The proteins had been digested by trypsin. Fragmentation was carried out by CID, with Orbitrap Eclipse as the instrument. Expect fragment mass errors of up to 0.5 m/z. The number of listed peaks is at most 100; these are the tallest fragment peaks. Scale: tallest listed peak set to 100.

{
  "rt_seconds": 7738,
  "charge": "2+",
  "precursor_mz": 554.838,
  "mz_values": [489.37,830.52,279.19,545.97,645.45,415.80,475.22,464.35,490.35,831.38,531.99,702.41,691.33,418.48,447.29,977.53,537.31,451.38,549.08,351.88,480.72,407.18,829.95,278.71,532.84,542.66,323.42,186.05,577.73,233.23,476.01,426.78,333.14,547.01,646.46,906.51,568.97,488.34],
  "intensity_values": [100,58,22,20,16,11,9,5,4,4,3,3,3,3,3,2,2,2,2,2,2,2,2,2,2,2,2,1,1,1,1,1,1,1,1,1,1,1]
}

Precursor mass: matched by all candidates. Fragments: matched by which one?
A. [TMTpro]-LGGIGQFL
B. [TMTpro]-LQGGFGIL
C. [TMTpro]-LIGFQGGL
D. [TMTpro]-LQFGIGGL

Answer: A, [TMTpro]-LGGIGQFL.

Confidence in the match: 0.99
Peaks accounted for:
y2 279.19
b1 418.48
y4 464.35
b2 475.22
precursor-H2O²⁺ 545.97
b4 645.45
b4+i 646.46
y7 691.33
b5 702.41
b6 830.52
b6+i 831.38
b7 977.53